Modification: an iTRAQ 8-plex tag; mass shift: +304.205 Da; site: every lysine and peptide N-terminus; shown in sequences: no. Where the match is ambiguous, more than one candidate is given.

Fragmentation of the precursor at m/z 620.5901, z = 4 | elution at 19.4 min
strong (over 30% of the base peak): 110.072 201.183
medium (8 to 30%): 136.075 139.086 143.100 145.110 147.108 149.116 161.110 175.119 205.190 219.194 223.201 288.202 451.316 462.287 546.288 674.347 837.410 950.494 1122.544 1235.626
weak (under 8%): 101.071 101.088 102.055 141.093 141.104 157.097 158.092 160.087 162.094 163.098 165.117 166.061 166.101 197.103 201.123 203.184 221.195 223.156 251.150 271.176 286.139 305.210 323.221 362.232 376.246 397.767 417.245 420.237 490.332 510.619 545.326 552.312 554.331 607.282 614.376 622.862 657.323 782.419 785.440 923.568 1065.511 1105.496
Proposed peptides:
#1 GKEPSHLGDIYQEELR: 99%
Modified residues: only the fixed ones
Chemical formula: C95[13C]14H175N29[15N]2O34
Precursor error: -0.6 ppm
Share of listed intensity explained: 57%
Matched peaks: Imm-Q at 101.071; Imm-E at 102.055; Imm-H at 110.072; Imm-Y at 136.075; y1-NH3 at 158.092; y1 at 175.119; int. HL-CO at 223.156; int. HL at 251.150; y2-NH3 at 271.176; int. LGD at 286.139; y2 at 288.202; intact tag at 305.210; b1 at 362.232; b2^2 at 397.767; y3 at 417.245; b3^2 at 462.287; b9^3 at 510.619; b5-H2O^2 at 545.326; y4 at 546.288; b5^2 at 554.331; int. PSHLGD at 607.282; b6^2 at 622.862; y5-NH3 at 657.323; y5 at 674.347; y6 at 837.410; b3 at 923.568; y7 at 950.494; y8 at 1065.511; y9-NH3 at 1105.496; y9 at 1122.544; y10 at 1235.626

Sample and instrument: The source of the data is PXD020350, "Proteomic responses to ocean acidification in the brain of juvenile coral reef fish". The sample originates from Acanthochromis polyacanthus. Recorded for this sample: material: whole brain; time: juvenile, 5 weeks old; extract: protein, tryptic peptides, SCX fractionated; mixed channels: control and elevated CO2 (short-term, long-term, inter-generational) for sensitive and tolerant parental phenotypes. enzyme=trypsin. Tandem mass spectra were obtained on Q Exactive HF.